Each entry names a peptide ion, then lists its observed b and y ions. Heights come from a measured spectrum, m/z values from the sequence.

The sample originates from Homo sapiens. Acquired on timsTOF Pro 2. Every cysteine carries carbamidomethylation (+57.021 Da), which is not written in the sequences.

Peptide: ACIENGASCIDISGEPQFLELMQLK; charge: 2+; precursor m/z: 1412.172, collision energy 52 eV
519.296: 512 y4
632.380: 1000 y5
645.266: 342 b6
716.303: 317 b7
1246.686: 268 y10
1304.561: 244 b12
1391.593: 268 b13
1432.750: 268 y12
1519.782: 512 y13

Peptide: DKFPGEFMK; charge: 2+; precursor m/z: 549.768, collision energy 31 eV
244.129: 363 b2
278.153: 558 y2
391.198: 372 b3
425.222: 389 y3
488.250: 97 b4
554.264: 372 y4
611.286: 442 y5
674.314: 301 b6
708.339: 1000 y6
821.383: 398 b7
855.407: 310 y7

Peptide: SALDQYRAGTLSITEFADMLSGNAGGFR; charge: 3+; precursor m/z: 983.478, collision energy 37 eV
379.209: 756 y3
436.230: 476 y4
507.267: 159 y5
562.761: 610 y11 2+
588.804: 634 b11 2+
621.310: 122 y6
632.320: 122 b12 2+
678.309: 659 b6
678.332: 708 y7
736.335: 439 y14 2+
765.364: 1000 y8
834.410: 354 b7
877.441: 122 b16 2+
878.448: 293 y9
912.960: 317 b17 2+
943.459: 573 y18 2+
962.469: 378 b9
970.473: 402 b18 2+
1009.488: 122 y10
1035.994: 293 b19 2+
1063.517: 317 b10
1092.536: 500 b20 2+
1124.515: 342 y11
1136.052: 744 b21 2+
1136.063: 573 y22 2+
1195.552: 427 y12
1257.103: 244 b24 2+
1263.633: 281 b12
1376.717: 732 b13
1387.658: 805 b27 2+
1572.711: 317 y15

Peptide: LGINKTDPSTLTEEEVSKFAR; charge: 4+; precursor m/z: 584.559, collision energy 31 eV
261.163: 326 y4 2+
393.224: 405 y3
398.240: 483 b4
483.256: 124 y8 2+
514.275: 629 b10 2+
521.319: 686 y4
547.777: 764 y9 2+
598.301: 236 y10 2+
608.352: 618 y5
654.843: 382 y11 2+
705.367: 1000 y12 2+
707.420: 540 y6
797.410: 506 y14 2+
836.462: 225 y7
926.494: 517 b9
965.505: 146 y8
1094.548: 270 y9
1195.595: 247 y10

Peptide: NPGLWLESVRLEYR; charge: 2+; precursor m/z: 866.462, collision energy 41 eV
212.103: 439 b2
338.182: 1000 y2
382.208: 81 b4
568.288: 81 b5
580.309: 447 y4
681.372: 98 b6
736.410: 89 y5
810.414: 187 b7
922.510: 81 y7
1152.616: 211 b10
1394.743: 114 b12

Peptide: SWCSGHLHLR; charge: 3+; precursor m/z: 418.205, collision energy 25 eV
338.206: 1000 y5 2+
425.262: 905 y3
490.248: 131 y8 2+
538.346: 262 y4
675.405: 310 y5
732.426: 131 y6
819.458: 131 y7

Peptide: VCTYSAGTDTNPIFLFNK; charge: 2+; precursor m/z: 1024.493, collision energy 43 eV
361.154: 768 b3
408.224: 1000 y3
521.308: 196 y4
668.377: 518 y5
682.286: 428 b6
739.308: 196 b7
1093.604: 411 y9
1366.700: 196 y12
1437.737: 464 y13

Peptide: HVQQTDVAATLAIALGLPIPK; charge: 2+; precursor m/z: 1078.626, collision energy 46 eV
454.302: 1000 y4
493.252: 169 b4
737.492: 352 y7
808.395: 141 b7
1277.819: 155 y13
1348.856: 338 y14

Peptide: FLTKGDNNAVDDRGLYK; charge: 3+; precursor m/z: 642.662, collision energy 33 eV
261.160: 302 b2
310.176: 240 y2
376.208: 802 y6 2+
445.722: 583 b8 2+
480.282: 281 y4
547.324: 479 b5
636.383: 219 y5
718.842: 1000 y13 2+
723.852: 844 b13 2+
751.410: 333 y6
776.394: 406 b7
782.889: 615 y14 2+
808.905: 344 b15 2+
833.413: 115 y15 2+
866.437: 812 y7
889.955: 260 y16 2+
890.437: 333 b8
961.474: 406 b9
965.505: 219 y8
1036.542: 406 y9
1264.628: 135 y11
1290.596: 323 b12